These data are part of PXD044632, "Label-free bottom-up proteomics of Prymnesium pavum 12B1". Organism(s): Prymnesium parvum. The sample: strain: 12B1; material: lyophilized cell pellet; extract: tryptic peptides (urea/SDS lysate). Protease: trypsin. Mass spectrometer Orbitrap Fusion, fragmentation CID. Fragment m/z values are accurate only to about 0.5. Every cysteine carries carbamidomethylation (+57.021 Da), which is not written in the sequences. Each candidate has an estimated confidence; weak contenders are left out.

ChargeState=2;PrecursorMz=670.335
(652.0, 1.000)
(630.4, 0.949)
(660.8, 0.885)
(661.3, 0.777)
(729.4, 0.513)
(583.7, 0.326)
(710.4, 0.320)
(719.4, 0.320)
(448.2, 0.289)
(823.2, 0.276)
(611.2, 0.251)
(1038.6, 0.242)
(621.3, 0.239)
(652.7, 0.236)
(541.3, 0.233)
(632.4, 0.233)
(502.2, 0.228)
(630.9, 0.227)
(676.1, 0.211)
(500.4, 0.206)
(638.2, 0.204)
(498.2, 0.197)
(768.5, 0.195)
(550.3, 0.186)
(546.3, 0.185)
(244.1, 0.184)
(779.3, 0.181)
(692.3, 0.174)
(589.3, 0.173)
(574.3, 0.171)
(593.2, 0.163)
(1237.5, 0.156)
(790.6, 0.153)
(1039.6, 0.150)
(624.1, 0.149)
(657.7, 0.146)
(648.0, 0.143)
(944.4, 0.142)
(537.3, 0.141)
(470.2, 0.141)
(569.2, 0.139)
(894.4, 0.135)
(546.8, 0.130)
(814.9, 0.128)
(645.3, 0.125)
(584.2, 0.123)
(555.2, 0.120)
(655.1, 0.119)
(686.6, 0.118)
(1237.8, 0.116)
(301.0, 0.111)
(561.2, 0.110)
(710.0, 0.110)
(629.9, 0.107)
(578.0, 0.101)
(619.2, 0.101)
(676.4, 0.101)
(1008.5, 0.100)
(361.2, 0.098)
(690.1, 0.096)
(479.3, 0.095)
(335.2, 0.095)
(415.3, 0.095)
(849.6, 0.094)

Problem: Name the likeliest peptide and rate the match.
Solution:
  LAM[Oxidation]M[Oxidation]AASAITATR, probability 99%

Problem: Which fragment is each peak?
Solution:
| m/z | ion |
|---|---|
| 448.2 | y4 |
| 479.3 | b4 |
| 550.3 | b5 |
| 621.3 | b6 |
| 632.4 | y6 |
| 661.3 | p-H2O(2+) |
| 719.4 | y7 |
| 779.3 | b8 |
| 1008.5 | y10 |

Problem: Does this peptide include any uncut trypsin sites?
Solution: No missed sites.

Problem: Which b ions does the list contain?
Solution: b4, b5, b6 and b8.

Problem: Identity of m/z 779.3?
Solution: m/z 779.3 is due to b8, that is, the first 8 residues (LAMMAASA), charge 1+.

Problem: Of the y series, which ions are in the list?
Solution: y4, y6, y7 and y10.